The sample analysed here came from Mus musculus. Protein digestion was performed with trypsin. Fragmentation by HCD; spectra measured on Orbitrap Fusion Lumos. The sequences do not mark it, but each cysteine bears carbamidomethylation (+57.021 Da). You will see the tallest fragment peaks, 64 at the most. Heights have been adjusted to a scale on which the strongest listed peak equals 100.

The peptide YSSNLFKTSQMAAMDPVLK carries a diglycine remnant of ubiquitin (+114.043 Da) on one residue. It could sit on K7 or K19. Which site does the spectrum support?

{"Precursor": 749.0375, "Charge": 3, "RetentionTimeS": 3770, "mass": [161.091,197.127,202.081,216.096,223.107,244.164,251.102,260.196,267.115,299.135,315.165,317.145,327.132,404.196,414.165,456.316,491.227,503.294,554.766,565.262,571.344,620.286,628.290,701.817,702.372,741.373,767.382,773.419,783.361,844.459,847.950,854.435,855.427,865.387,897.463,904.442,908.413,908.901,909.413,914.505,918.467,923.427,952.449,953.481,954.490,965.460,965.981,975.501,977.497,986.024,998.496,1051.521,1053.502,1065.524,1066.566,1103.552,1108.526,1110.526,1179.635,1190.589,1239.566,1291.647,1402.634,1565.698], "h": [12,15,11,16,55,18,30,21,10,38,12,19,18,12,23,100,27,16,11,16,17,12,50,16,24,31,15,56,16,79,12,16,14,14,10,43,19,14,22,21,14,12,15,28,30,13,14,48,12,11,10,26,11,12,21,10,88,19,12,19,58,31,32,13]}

ion(s): y4 at 456.316, y7 at 773.419 and y8 at 844.459 | fits: K7 | does not fit: K19. Modification site K7, peptide YSSNLFK[GG]TSQMAAMDPVLK.

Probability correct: 99%
What each peak is: y2 at 260.20, y4 at 456.32, y5 at 571.34, y6 at 702.37, y7 at 773.42, y8 at 844.46, y9 at 975.50, y10 at 1103.55, y11 at 1190.59, y12 at 1291.65, y13²⁺ at 767.38, y15²⁺ at 897.46, y16²⁺ at 954.49, b2 at 251.10, b5 at 565.26, a2 at 223.11, SNL internal at 315.17, LFK[GG] internal at 503.29
Probable second peptide in the scan: TSQLSYYYMGFYIHSCPK/3 at m/z 749.01, with y2 at 244.16, b3 at 317.15, y3 at 404.20, y4 at 491.23, y5 at 628.29, y6 at 741.37, y9 at 1108.53, y10 at 1239.57, y11 at 1402.63, y12 at 1565.70